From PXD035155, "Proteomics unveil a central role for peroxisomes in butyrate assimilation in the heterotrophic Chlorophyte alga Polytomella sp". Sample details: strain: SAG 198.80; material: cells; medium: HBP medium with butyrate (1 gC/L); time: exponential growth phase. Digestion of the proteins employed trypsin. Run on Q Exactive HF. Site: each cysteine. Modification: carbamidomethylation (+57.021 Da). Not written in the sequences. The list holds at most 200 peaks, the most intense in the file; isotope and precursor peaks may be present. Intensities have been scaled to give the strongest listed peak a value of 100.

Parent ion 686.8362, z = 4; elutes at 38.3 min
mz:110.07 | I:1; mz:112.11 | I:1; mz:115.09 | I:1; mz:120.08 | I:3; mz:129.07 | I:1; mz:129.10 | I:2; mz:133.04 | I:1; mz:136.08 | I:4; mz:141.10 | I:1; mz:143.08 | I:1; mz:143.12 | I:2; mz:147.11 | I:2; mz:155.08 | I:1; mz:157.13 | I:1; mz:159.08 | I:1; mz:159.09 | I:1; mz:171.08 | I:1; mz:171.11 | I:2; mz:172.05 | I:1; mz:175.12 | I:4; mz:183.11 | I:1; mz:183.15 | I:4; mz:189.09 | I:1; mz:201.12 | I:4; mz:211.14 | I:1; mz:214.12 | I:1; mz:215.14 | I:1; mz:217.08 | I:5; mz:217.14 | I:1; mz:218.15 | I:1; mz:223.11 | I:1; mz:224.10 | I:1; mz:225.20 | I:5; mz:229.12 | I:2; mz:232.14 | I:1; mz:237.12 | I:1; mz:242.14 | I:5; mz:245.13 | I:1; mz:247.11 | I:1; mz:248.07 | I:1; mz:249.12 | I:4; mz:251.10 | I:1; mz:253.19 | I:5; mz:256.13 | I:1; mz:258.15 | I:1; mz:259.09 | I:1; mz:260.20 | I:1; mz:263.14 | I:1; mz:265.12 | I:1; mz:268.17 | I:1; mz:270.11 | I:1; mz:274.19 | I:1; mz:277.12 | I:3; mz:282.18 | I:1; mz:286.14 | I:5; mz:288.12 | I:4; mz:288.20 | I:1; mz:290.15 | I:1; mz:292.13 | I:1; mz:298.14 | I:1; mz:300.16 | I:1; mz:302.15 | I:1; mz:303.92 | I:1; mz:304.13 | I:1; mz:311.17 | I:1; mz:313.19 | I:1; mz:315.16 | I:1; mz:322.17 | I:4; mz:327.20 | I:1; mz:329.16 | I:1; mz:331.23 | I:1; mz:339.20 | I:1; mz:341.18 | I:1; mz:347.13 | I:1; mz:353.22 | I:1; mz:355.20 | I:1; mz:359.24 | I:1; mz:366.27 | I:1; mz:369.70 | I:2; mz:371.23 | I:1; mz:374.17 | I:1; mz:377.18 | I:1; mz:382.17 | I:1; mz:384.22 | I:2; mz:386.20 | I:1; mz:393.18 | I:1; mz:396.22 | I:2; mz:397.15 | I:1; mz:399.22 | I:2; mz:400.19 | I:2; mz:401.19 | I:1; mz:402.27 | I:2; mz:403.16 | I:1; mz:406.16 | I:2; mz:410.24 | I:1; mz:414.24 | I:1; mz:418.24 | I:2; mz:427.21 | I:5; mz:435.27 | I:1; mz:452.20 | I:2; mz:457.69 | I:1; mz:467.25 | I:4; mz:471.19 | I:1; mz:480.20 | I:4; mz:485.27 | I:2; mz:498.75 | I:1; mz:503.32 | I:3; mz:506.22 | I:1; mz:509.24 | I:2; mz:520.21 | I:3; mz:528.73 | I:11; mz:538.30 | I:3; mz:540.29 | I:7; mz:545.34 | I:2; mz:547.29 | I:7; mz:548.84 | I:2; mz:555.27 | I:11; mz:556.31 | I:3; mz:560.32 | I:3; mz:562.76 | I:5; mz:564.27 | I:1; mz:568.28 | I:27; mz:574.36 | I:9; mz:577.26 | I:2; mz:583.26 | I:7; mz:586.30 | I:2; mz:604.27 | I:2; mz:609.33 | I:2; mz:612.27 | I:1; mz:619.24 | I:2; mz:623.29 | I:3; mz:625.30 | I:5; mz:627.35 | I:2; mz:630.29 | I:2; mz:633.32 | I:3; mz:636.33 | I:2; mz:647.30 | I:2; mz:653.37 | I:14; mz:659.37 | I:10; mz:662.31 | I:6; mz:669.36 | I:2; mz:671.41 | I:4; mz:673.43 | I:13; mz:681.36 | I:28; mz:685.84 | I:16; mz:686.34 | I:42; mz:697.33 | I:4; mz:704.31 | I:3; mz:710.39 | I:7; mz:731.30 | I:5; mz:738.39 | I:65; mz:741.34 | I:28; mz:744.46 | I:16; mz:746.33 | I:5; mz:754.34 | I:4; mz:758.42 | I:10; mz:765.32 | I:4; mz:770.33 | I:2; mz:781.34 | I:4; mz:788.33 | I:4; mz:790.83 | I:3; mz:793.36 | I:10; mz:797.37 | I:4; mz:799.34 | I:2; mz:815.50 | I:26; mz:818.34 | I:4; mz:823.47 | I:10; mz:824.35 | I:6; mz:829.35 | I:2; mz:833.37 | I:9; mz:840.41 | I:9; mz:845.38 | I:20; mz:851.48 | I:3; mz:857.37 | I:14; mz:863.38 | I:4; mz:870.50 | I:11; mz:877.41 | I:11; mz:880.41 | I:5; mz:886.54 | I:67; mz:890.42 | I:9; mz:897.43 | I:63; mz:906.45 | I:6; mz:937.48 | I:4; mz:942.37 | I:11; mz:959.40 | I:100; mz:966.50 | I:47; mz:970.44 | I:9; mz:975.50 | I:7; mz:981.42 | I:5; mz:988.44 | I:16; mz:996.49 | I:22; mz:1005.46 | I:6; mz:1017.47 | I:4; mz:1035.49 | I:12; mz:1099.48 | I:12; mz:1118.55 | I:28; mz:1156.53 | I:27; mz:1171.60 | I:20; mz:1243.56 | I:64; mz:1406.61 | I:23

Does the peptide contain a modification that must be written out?
No modifications to list.

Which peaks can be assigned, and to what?
110.07 imm. H, 133.04 imm. C(cam), 136.08 imm. Y, 143.12 internal IG-CO, 159.08 internal GT, 159.09 imm. W, 171.11 internal IG, 175.12 y1, 201.12 internal ID-CO, 223.11 internal YS-CO, 229.12 internal ID, 237.12 internal TY-CO, 247.11 internal TY-H2O, 248.07 internal SC, 249.12 b5^2, 251.10 internal YS, 265.12 internal TY, 282.18 internal PAI, 286.14 internal GID, 290.15 y2, 329.16 b3, 339.20 internal PAIG, 341.18 b7^2, 353.22 internal APAI, 369.70 b8^2, 399.22 internal IGID, 400.19 b4, 401.19 b4 iso1, 427.21 y3, 452.20 internal WQH, 498.75 y8^2, 540.29 b11^2, 555.27 y4, 568.28 b6, 653.37 a7, 681.36 b7, 710.39 a8, 738.39 b8, 741.34 y5, 754.34 y12^2, 833.37 y14^2, 840.41 y6, 851.48 b9, 880.41 y7-NH3, 897.43 y7, 966.50 b10, 996.49 y8, 1156.53 y9, 1243.56 y10, 1406.61 y11

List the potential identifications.
GRDAPAIGIDLGTTYSCVGVWQHDR [firm, 99%]

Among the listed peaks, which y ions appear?
y1, y2, y3, y4, y5, y6, y7, y8, y9, y10, y11, y12 and y14.

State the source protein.
Heat shock protein 70 (PPAR00522_LOCUS20718, A0A7S0YS78, Polytomella parva), residues 2 to 26.

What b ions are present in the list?
b3, b4, b5, b6, b7, b8, b9, b10 and b11.

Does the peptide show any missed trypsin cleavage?
The sequence shows 1: after R2.